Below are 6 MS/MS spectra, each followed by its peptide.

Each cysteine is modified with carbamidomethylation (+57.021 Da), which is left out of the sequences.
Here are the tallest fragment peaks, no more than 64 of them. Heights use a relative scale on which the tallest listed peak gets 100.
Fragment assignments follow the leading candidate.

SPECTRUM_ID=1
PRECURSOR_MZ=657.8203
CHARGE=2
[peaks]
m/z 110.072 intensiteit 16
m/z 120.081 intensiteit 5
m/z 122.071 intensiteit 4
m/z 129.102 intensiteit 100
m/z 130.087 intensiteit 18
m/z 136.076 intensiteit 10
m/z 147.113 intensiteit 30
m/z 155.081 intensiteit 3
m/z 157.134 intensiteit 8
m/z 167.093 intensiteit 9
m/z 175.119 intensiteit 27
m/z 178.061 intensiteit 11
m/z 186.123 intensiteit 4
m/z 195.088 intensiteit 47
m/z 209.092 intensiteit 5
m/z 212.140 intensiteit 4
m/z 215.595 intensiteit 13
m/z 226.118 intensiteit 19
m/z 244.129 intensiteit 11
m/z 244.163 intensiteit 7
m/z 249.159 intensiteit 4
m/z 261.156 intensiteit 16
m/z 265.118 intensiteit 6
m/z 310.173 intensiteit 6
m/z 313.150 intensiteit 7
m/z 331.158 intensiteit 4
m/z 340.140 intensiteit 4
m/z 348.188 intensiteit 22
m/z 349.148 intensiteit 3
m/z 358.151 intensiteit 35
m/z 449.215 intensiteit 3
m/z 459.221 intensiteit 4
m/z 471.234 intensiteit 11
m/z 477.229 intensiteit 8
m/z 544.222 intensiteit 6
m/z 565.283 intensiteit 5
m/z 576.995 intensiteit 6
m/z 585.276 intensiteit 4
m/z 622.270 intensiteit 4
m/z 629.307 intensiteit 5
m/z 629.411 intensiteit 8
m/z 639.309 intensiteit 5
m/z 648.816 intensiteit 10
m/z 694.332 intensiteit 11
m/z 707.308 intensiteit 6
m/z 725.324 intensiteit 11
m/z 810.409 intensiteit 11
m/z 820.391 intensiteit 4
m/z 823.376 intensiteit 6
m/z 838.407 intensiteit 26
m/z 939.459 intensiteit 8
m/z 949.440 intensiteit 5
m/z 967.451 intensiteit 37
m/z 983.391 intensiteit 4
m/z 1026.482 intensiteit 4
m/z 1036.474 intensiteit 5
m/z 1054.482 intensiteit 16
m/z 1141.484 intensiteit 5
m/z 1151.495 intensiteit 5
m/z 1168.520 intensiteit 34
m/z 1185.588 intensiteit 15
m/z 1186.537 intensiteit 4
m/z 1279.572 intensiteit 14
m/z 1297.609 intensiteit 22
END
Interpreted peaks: y1 +K (147.113) | y2 +N (261.156) | y3 +S (348.188) | y4 +E (477.229) | y9 (1185.588) | b3 +EYR (449.215) | b5 +EF (725.324) | b6 +I (838.407) | b7 +E (967.451) | b8 +S (1054.482) | b9 +N (1168.520) | y1-H2O (129.102) | y1-NH3 (130.087) | y2-NH3 (244.129) | y3-NH3 (331.158) | y4-H2O (459.221) | b5-H2O (707.308) | b6-H2O (820.391) | b7-H2O (949.440) | b8-H2O (1036.474) | b9-NH3 (1151.495) | a2 (265.118) | a6 (810.409) | a7 (939.459) | a8 (1026.482) | prec-H2O^2 (648.816) | F immonium (120.081) | Y immonium (136.076)
Candidate: EYREFIESNK, firm
Share of listed intensity explained: 55%
Bonds covered: 7 of 9
Order taken from the database: Y2-R3, E4-F5

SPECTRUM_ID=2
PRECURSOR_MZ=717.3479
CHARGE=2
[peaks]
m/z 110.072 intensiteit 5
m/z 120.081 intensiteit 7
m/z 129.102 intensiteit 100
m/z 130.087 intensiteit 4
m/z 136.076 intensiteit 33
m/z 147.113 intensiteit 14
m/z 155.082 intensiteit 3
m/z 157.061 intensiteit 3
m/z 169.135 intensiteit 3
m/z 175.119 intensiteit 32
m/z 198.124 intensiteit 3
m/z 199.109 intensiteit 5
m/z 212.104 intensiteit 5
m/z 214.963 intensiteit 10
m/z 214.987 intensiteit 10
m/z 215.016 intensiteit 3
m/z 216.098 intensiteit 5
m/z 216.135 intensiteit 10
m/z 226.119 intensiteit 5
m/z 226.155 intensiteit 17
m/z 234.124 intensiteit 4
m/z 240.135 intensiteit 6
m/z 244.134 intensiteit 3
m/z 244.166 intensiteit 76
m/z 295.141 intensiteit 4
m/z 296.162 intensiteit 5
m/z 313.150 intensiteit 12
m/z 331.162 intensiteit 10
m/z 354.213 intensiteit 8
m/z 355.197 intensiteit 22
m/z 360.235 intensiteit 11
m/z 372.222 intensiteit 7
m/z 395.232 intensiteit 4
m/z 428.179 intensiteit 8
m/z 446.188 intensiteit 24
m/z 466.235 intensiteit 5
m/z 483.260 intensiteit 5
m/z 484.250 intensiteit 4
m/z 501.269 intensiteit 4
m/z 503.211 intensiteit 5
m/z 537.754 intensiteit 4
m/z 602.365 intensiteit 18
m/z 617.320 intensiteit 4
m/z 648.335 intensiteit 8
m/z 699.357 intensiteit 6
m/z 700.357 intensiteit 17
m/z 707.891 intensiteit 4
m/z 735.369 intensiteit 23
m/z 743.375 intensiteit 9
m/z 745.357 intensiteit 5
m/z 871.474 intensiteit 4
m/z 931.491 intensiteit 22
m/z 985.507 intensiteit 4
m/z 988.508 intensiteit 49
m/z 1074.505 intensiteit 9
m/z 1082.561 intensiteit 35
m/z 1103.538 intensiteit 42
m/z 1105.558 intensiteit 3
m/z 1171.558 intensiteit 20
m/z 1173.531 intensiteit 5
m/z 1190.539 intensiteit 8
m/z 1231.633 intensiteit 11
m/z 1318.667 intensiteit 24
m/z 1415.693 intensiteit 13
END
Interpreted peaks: y1 +R (175.119) | y5 (743.375) | y6 +K (871.474) | y7 +N (985.507) | y8 +P (1082.561) | y7-H2O^2 (484.250) | Y immonium (136.076)
Candidate: MGYPNKYEIYR, good
Share of listed intensity explained: 14%
Bonds covered: 5 of 10
Order taken from the database: M1-Y3, Y7-Y10

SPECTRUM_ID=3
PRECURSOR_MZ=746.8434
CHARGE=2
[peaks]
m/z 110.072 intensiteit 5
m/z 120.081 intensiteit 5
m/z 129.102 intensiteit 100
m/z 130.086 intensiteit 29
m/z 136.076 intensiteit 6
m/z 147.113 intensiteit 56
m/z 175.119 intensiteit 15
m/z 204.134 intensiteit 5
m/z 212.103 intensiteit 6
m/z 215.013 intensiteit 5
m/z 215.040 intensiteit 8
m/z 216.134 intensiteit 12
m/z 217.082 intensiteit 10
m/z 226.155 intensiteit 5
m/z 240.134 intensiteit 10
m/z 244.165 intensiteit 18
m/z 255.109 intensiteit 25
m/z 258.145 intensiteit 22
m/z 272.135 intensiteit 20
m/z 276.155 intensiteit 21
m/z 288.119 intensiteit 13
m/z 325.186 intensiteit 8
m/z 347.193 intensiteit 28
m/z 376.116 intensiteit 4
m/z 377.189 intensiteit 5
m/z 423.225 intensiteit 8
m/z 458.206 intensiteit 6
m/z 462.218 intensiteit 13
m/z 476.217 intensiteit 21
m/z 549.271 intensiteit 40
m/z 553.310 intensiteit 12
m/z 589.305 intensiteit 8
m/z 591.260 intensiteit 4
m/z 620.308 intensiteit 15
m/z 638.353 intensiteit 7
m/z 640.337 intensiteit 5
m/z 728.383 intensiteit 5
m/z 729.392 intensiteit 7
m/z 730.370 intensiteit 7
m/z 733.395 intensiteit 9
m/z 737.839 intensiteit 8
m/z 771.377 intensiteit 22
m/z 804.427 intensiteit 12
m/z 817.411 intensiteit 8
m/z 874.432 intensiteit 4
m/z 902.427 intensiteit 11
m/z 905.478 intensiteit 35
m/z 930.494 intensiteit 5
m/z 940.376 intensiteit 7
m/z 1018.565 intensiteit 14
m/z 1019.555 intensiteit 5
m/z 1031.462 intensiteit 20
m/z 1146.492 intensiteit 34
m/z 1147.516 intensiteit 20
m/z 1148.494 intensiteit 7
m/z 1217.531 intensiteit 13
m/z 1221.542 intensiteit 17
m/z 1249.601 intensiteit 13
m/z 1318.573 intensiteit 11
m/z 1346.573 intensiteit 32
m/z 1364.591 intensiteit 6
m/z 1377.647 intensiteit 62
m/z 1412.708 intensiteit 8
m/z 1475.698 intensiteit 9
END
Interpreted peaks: y1 +K (147.113) | y2 +E (276.155) | y3 +A (347.193) | y4 +D (462.218) | y5 +E (591.260) | y8 +SMM (940.376) | y11 +PAI (1221.542) | y12 +R (1377.647) | b2 +DR (272.135) | b5 +PAI (553.310) | b6 +S (640.337) | b7 +M (771.377) | b8 +M (902.427) | b9 +E (1031.462) | b10 +D (1146.492) | b11 +A (1217.531) | b12 +E (1346.573) | y1-H2O (129.102) | y1-NH3 (130.086) | y2-H2O (258.145) | b2-NH3 (255.109) | b7-H2O^2 (377.189) | a8 (874.432) | a12 (1318.573) | prec-H2O^2 (737.839) | MED internal (376.116)
Candidate: DRPAISMMEDAEK, firm
Share of listed intensity explained: 59%
Bonds covered: 10 of 12
Order taken from the database: P3-I5

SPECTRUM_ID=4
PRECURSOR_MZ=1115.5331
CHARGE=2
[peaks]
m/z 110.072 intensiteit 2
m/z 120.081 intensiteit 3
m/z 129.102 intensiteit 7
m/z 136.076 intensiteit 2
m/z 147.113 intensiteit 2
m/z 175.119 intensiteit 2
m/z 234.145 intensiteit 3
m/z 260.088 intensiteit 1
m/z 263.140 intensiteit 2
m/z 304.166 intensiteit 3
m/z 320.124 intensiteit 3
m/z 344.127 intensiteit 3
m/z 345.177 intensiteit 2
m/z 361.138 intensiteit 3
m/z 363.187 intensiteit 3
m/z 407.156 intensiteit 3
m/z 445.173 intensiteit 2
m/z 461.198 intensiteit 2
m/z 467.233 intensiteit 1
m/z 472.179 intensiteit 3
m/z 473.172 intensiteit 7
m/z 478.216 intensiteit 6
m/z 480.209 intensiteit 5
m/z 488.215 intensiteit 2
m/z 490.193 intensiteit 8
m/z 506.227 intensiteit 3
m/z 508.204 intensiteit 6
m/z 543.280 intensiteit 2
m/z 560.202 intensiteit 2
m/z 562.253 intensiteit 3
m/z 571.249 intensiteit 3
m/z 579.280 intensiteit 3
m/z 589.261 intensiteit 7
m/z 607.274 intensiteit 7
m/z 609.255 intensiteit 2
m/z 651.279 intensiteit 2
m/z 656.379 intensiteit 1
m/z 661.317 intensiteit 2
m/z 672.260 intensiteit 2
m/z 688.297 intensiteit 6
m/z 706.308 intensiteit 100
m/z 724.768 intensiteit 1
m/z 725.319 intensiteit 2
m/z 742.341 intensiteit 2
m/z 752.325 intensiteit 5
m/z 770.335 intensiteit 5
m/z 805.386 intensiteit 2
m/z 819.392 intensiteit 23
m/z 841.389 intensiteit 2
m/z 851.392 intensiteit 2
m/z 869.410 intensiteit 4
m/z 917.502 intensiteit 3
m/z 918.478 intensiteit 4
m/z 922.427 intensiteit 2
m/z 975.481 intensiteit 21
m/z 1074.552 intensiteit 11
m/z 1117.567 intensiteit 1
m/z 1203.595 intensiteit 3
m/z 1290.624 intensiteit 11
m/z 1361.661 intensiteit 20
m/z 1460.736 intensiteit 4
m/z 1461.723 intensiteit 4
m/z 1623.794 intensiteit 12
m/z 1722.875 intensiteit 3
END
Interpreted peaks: y1 +K (147.113) | y2 +S (234.145) | y3 +E (363.187) | y4 +D (478.216) | y5 +M (609.255) | y6 +P (706.308) | y7 +I (819.392) | y9 +GV (975.481) | y10 +V (1074.552) | y11 +E (1203.595) | y12 +S (1290.624) | y13 +A (1361.661) | y14 +V (1460.736) | y15 +Y (1623.794) | y16 +V (1722.875) | b4 (361.138) | b5 +F (508.204) | b6 +V (607.274) | b7 +Y (770.335) | b8 +V (869.410) | y1-H2O (129.102) | y3-H2O (345.177) | y6-H2O (688.297) | b5-H2O (490.193) | b6-H2O (589.261) | b7-H2O (752.325) | b8-H2O (851.392) | b9-H2O (922.427) | a5 (480.209) | a6 (579.280) | a7 (742.341) | SDG internal (260.088) | VY internal (263.140) | GFV internal (304.166) | DGF internal (320.124) | PMD internal (344.127) | SDGF internal (407.156) | GFVY internal (467.233) | PMDE internal (473.172) | PMDES internal (560.202) | F immonium (120.081) | Y immonium (136.076)
Candidate: TSDGFVYVASEVGVIPMDESK, firm
Share of listed intensity explained: 87%
Bonds covered: 16 of 20
Order taken from the database: T1-G4, G13-V14

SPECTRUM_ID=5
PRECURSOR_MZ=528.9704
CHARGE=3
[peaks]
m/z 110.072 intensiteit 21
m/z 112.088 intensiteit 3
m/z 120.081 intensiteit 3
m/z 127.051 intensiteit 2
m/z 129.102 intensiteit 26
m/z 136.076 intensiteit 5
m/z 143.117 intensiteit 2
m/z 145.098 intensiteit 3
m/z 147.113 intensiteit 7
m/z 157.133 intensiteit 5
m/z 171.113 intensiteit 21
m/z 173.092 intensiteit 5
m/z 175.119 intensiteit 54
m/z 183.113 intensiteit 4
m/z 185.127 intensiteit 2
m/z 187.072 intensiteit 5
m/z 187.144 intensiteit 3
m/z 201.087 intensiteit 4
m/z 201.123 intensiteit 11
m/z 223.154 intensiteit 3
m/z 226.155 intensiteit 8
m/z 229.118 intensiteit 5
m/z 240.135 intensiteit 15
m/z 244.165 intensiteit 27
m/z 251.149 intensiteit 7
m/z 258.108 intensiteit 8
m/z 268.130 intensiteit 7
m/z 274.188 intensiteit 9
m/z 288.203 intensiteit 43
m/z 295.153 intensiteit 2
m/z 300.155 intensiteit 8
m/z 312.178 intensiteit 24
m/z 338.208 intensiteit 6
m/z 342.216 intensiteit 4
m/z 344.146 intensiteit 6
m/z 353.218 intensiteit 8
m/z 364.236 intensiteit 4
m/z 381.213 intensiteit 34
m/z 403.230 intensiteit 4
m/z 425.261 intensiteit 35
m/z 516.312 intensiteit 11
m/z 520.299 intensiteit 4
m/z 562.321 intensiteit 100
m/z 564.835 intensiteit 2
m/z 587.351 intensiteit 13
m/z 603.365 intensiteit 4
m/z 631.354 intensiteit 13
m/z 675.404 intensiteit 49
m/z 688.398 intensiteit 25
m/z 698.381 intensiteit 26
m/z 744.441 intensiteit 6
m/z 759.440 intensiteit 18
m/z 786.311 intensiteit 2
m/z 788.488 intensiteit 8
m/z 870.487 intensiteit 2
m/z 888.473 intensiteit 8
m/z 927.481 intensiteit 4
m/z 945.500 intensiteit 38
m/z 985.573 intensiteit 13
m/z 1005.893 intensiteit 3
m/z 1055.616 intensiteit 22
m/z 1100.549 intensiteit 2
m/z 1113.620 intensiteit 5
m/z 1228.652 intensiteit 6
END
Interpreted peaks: y1 +K (147.113) | y2 +P (244.165) | y10^2 (564.835) | b2 +LD (229.118) | b3 +D (344.146) | b10 (1100.549) | y1-H2O (129.102) | y2-H2O (226.155) | a2 (201.123) | R-NH3 immonium (112.088)
Candidate: LDDITGRTDLLKPK, good
Share of listed intensity explained: 12%
Bonds covered: 6 of 13
Order taken from the database: L1-D2, T5-L10, L11-K12

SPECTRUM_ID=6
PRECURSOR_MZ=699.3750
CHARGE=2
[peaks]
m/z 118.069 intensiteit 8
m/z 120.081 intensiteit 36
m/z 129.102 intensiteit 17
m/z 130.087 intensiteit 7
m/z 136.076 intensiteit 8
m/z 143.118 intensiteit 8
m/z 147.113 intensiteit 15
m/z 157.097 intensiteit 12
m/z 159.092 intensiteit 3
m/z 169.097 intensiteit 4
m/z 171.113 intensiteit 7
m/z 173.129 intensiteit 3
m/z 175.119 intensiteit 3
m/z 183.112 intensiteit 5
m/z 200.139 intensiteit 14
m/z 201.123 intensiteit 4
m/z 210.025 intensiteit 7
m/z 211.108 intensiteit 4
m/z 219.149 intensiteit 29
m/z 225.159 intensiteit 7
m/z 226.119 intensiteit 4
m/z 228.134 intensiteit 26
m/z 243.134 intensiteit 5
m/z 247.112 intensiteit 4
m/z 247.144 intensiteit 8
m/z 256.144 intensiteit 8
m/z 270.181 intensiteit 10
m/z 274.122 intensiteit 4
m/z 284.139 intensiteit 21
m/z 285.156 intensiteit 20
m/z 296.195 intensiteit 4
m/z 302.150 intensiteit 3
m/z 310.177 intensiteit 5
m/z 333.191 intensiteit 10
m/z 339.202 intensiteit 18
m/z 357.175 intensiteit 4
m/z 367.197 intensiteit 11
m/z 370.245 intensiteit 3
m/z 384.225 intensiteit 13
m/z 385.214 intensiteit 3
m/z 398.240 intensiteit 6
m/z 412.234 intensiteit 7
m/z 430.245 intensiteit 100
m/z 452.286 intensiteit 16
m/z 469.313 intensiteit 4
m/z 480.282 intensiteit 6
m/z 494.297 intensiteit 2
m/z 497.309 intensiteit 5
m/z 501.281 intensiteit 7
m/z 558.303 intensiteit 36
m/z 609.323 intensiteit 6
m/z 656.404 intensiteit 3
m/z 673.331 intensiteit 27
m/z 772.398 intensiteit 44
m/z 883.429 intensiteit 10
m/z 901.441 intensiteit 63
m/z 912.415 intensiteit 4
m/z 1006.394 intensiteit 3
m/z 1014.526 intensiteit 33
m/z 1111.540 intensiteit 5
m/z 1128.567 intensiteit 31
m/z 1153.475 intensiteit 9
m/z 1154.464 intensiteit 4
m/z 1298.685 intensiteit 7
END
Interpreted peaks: y1 +K (147.113) | y2 +W (333.191) | y3 +P (430.245) | y4 +A (501.281) | y5 +G (558.303) | y6 +D (673.331) | y7 +V (772.398) | y8 +E (901.441) | y9 +L (1014.526) | y10 +N (1128.567) | y12 +GL (1298.685) | b2 +VG (157.097) | b3 +L (270.181) | b4 +N (384.225) | b5 +L (497.309) | y1-NH3 (130.087) | y3-H2O (412.234) | y8-H2O (883.429) | y10-NH3 (1111.540) | b4-NH3 (367.197) | b5-NH3 (480.282) | b6-NH3 (609.323) | a2 (129.102) | a5 (469.313) | GL-CO internal (143.118) | AP internal (169.097) | GL internal (171.113) | LN-CO internal (200.139) | GAP internal (226.119) | LN internal (228.134) | LE internal (243.134) | PW-CO internal (256.144) | PW internal (284.139) | GLN internal (285.156) | NLE internal (357.175) | GLNL internal (398.240) | W immonium (159.092)
Candidate: VGLNLEVDGAPWK, firm
Share of listed intensity explained: 75%
Bonds covered: 12 of 12
Order taken from the database: none

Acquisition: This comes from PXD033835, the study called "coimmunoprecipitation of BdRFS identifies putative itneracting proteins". Sample from Brachypodium distachyon. Peptides were generated by digestion with trypsin. Acquired on Q Exactive HF. Processing: isotope clusters collapsed and converted to charge 1; other peaks left as measured.